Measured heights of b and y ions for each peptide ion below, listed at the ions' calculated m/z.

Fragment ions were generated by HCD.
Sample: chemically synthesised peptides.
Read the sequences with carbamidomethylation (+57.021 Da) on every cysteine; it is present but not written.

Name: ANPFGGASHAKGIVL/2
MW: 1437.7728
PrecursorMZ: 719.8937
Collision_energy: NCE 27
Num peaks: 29
132.102 1 y1
186.087 15 b2
231.170 14 y2
283.140 6 b3
430.208 5 b4
487.230 3 b5
505.293 3 y11++
529.371 4 y5
544.251 1 b6
548.270 5 b12++
578.827 3 y12++
600.408 3 y6
604.812 14 b13++
615.289 2 b7
627.354 100 y13++
654.346 13 b14++
684.375 4 y14++
737.467 3 y7
824.499 4 y8
839.379 1 b9
895.536 2 y9
910.417 3 b10
952.557 4 y10
1009.579 14 y11
1038.512 2 b11
1095.533 1 b12
1156.647 5 y12
1208.617 5 b13
1253.700 7 y13

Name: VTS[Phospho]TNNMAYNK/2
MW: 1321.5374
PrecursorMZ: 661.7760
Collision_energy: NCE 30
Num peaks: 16
147.113 37 y1
201.123 76 b2
261.156 91 y2
368.122 8 b3
424.219 100 y3
495.256 93 y4
583.212 9 b5
612.242 9 y10++
626.297 56 y5
697.255 6 b6
740.340 74 y6
828.296 6 b7
854.383 82 y7
955.430 57 y8
1122.429 81 y9
1223.476 11 y10

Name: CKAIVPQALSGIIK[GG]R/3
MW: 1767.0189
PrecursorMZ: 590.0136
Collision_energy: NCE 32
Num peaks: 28
175.119 10 y1
289.133 5 b2
322.216 2 y4++
335.191 5 b6++
360.170 5 b3
394.243 4 y6++
399.221 18 b7++
417.257 10 y2
434.739 25 b8++
450.785 2 y7++
473.254 8 b4
491.281 2 b9++
530.341 27 y3
534.797 2 b10++
572.323 52 b5
598.859 11 y10++
643.425 11 y4
669.375 5 b6
700.446 50 y5
787.478 100 y6
797.434 9 b7
868.471 25 b8
900.562 25 y7
971.600 22 y8
981.555 2 b9
1099.658 3 y9
1125.609 2 b11
1196.711 1 y10

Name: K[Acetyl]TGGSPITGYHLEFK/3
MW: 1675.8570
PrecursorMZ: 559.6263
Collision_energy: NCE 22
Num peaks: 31
147.113 3 y1
272.160 21 b2
285.648 4 b6++
294.181 16 y2
329.182 2 b3
337.187 1 y5++
342.190 2 b7++
392.714 4 b8++
418.719 1 y6++
423.224 2 y3
447.229 4 y7++
473.235 5 b5
497.753 12 y8++
536.308 3 y4
554.295 3 y9++
570.288 4 b6
571.285 5 b11++
602.822 20 y10++
627.828 2 b12++
646.338 5 y11++
673.367 5 y5
674.848 7 y12++
683.372 7 b7
692.349 23 b13++
703.359 100 y13++
753.883 32 y14++
765.883 4 b14++
836.430 3 y6
893.452 10 y7
994.499 16 y8
1204.636 2 y10

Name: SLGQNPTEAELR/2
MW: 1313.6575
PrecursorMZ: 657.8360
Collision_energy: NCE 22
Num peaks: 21
175.119 6 y1
201.123 21 b2
258.145 4 b3
288.203 9 y2
386.203 19 b4
408.217 4 y7++
417.246 6 y3
465.238 6 y8++
488.283 15 y4
500.246 30 b5
529.267 9 y9++
557.778 40 y10++
614.320 6 y11++
617.325 6 y5
718.373 6 y6
815.426 100 y7
827.389 4 b8
929.469 49 y8
1027.469 2 b10
1057.527 2 y9
1114.549 21 y10

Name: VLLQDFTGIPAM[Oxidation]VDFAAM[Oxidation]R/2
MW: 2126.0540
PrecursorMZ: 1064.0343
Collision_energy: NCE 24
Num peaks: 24
213.160 4 b2
322.154 2 y2
326.244 2 b3
393.191 3 y3
454.302 3 b4
464.229 3 y4
569.329 4 b5
611.297 3 y5
716.398 4 b6
726.324 4 y6
817.445 3 b7
825.392 2 y7
874.467 12 b8
901.416 2 y16++
957.958 2 y17++
972.428 2 y8
987.551 28 b9
1043.465 1 y9
1140.518 100 y10
1253.602 4 y11
1310.623 13 y12
1411.671 8 y13
1558.739 3 y14
1673.766 3 y15

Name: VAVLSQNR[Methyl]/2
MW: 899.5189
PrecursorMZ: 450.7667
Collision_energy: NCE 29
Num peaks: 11
171.113 52 b2
189.135 35 y1
270.181 38 b3
303.178 6 y2
316.180 7 y5++
365.714 9 y6++
431.236 21 y3
518.268 100 y4
631.352 94 y5
730.421 64 y6
801.458 29 y7